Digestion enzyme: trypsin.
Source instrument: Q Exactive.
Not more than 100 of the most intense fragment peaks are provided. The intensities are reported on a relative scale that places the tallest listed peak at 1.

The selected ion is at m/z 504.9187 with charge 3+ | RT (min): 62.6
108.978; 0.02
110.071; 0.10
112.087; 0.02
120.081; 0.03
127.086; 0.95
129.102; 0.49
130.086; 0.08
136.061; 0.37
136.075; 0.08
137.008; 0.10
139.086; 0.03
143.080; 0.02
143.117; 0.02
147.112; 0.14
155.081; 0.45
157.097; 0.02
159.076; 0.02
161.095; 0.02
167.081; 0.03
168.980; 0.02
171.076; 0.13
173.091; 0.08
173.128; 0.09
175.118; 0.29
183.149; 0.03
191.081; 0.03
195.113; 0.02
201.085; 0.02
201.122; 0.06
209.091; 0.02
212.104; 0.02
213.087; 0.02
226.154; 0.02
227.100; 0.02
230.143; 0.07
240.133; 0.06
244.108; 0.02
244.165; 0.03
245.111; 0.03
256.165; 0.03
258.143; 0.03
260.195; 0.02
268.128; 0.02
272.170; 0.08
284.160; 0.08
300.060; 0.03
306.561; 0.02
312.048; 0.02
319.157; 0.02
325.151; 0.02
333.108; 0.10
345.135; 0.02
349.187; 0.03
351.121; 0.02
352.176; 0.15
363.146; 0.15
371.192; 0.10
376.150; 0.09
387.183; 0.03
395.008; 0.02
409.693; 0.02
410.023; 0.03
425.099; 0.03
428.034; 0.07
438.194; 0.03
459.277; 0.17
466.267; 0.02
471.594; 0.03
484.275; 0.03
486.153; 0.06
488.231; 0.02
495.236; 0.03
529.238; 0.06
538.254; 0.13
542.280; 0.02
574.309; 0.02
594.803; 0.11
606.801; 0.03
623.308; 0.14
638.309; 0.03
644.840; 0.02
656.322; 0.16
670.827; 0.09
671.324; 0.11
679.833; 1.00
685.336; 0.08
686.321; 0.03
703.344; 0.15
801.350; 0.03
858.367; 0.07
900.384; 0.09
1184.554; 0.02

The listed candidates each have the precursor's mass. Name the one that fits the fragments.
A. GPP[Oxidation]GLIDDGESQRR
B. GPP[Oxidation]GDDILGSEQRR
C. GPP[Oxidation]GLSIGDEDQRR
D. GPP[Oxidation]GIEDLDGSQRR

Answer: C

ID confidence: strong
Identified fragments:
Imm-R-NH3: 112.087
a2+: 127.086
internal P[Oxidation]G-CO: 143.080
b2+: 155.081
internal P[Oxidation]G: 171.076
internal LS-CO: 173.128
y1+: 175.118
internal LS: 201.122
y3++: 230.143
a3+: 240.133
internal GLS: 258.143
b3+: 268.128
internal P[Oxidation]GL: 284.160
b4+: 325.151
y5++: 352.176
internal P[Oxidation]GLS: 371.192
y6++: 409.693
y7++: 438.194
y3+: 459.277
internal P[Oxidation]GLSI: 484.275
internal EDQR: 529.238
y9++: 538.254
y4+: 574.309
y10++: 594.803
y11++: 623.308
y12-H2O++: 670.827
y12-NH3++: 671.324
y12++: 679.833
y5-H2O+: 685.336
y5-NH3+: 686.321
y5+: 703.344
y6-NH3+: 801.350
y7-NH3+: 858.367